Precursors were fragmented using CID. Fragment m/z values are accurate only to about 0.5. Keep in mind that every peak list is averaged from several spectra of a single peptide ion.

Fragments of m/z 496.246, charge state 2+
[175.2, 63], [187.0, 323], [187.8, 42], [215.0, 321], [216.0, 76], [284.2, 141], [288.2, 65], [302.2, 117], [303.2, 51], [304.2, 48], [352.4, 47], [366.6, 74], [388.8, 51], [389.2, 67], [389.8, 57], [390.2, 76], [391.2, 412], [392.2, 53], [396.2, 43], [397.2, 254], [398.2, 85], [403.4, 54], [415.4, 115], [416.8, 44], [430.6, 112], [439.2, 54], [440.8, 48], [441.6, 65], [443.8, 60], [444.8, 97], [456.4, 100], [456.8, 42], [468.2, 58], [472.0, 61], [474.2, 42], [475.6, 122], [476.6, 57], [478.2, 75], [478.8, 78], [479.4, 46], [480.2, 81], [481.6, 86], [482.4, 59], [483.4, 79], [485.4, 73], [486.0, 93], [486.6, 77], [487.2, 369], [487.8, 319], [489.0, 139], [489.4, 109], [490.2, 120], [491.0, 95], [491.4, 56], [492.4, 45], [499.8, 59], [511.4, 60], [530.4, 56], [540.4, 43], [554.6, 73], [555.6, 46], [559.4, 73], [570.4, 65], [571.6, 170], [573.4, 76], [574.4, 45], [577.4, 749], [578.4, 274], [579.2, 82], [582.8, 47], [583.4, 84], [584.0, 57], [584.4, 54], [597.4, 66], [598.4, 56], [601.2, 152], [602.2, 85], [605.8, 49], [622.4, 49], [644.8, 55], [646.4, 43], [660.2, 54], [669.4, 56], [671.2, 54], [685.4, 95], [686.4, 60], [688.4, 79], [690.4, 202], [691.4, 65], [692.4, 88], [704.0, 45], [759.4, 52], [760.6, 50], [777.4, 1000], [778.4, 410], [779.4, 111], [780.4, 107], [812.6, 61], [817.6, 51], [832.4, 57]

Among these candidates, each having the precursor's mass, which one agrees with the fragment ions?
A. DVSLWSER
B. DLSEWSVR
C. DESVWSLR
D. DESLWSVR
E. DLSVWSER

Answer A: DVSLWSER.

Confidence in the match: 99%
Fragment annotation: 175.2 -> y1 | 391.2 -> y3 | 577.4 -> y4 | 690.4 -> y5 | 777.4 -> y6 | 215.0 -> b2 | 302.2 -> b3 | 415.4 -> b4 | 601.2 -> b5 | 688.4 -> b6 | 759.4 -> y6-H2O | 284.2 -> b3-H2O | 397.2 -> b4-H2O | 583.4 -> b5-H2O | 187.0 -> a2 | 487.2 -> prec-H2O++ | 392.2 -> y3 M+1 | 398.2 -> b4-H2O M+1 | 578.4 -> y4 M+1 | 691.4 -> y5 M+1 | 778.4 -> y6 M+1